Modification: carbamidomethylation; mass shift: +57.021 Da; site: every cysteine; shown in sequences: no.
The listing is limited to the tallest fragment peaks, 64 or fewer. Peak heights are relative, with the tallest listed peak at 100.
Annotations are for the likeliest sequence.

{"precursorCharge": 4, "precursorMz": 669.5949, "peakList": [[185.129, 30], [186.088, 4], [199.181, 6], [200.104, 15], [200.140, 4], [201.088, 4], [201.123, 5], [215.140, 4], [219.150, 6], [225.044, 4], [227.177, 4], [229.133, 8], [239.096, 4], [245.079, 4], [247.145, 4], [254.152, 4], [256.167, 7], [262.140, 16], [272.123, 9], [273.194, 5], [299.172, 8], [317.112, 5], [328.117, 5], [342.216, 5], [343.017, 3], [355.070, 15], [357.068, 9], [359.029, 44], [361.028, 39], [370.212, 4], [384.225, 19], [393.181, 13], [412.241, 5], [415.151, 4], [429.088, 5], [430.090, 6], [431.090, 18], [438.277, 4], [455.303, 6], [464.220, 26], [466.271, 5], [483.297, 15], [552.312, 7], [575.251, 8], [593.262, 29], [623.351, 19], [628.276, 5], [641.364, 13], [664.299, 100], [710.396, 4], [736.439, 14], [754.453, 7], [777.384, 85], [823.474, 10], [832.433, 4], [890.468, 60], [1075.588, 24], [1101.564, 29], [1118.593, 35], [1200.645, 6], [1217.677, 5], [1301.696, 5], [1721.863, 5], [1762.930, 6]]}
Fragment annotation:
ion	m/z
b2	185.129
int. AN	186.088
int. LI-CO	199.181
int. AQ	200.104
int. AE	201.088
int. IS	201.123
int. TI	215.140
int. LI	227.177
int. GK(+43.01)	229.133
int. DE	245.079
b3	256.167
y2	262.140
int. AEA	272.123
int. AQV	299.172
int. NSD	317.112
int. GK(+43.01)L	342.216
b4	384.225
y3	393.181
a5	455.303
y4	464.220
b5-NH3	466.271
b5	483.297
y5-H2O	575.251
y5	593.262
b7-H2O	623.351
b7	641.364
y6	664.299
b8-H2O	736.439
b8	754.453
y7	777.384
b9-H2O	823.474
y8	890.468
y10-NH3	1101.564
y10	1118.593
y11-NH3	1200.645
First choice: AIAQVGTISANSDETVGK(+43.01)LIAEAMDK 0.90
Modified residues: carbamylation on K18
Elemental formula: C112H191N31O42S
Intensity explained: 71%
Order not fixed by the main ion series: A1-I2, G6-T7, S9-V16, G17-K18, D25-K26

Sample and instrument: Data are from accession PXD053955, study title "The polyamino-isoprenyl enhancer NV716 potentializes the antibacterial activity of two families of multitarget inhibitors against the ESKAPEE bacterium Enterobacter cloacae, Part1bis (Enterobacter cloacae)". The sample originates from Enterobacter cloacae. Conditions of this sample: strain: ATCC 23355; material: cell lysate; extract: streptavidin enrichment of click-labelled proteins. Enzyme used for proteolysis: trypsin. Mass spectrometer: Q Exactive Plus. Multiply charged fragments may be listed at their singly charged m/z, since the data were charge-deconvoluted.